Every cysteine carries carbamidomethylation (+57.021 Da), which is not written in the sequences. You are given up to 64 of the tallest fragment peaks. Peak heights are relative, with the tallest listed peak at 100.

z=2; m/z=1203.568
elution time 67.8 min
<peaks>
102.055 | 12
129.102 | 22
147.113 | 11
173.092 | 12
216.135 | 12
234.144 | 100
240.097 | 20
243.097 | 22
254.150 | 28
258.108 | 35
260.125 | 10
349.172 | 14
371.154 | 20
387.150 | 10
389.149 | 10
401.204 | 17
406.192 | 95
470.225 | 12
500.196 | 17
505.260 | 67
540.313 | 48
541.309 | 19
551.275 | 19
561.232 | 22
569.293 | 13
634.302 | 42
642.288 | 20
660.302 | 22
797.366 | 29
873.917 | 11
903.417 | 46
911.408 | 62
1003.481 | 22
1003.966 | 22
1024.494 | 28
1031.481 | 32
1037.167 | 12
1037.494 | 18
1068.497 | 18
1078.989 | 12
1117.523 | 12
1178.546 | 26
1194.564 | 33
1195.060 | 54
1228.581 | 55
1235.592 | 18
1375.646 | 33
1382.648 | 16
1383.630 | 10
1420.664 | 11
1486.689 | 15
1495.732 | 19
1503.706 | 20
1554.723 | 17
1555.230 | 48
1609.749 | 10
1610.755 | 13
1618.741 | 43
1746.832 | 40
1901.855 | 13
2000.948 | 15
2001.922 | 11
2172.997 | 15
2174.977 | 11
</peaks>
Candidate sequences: {"ATVECVKDQFGFINYEVGDSK": "very high"}
Modifications: only the fixed ones | Matched intensity: 72% | Protein: Cold shock domain-containing protein E1 (CSDE1, O75534) | Observed mass: 2405.121 Da | Residues the ladder does not order: A1-T2, V3-E4, G11-F12
Marked peaks:
mz,ion
102.06,immonium E
129.10,y1-H2O
147.11,y1
173.09,b2
216.14,y2-H2O
234.14,y2
254.15,b3-H2O
349.17,y3
389.15,int VEC
401.20,b4
406.19,y4
505.26,y5
561.23,b5
634.30,y6
642.29,b6-H2O
660.30,b6
797.37,y7
873.92,y15²⁺
903.42,b8
911.41,y8
1003.48,y17²⁺
1024.49,y9
1031.48,b9
1117.52,y19²⁺
1178.55,b10
1194.56,precursor-H2O²⁺
1195.06,precursor-NH3²⁺
1228.58,y11
1375.65,y12
1382.65,b12
1486.69,y13-NH3
1495.73,b13
1503.71,y13
1609.75,b14
1610.76,b14 isotope
1618.74,y14
1746.83,y15
1901.86,b16
2000.95,b17
2173.00,b19

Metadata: The biological material was derived from Homo sapiens. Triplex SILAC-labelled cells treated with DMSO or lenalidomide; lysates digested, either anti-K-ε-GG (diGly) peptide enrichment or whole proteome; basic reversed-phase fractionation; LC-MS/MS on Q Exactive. Sample details: extract: whole proteome; method: triplex SILAC (light/medium/heavy), basic reversed-phase fractionation, Q Exactive; silac mix: light lenalidomide 1 uM, medium lenalidomide 10 uM, heavy DMSO; fraction: 09. The digest was prepared with trypsin. Frag. method: HCD.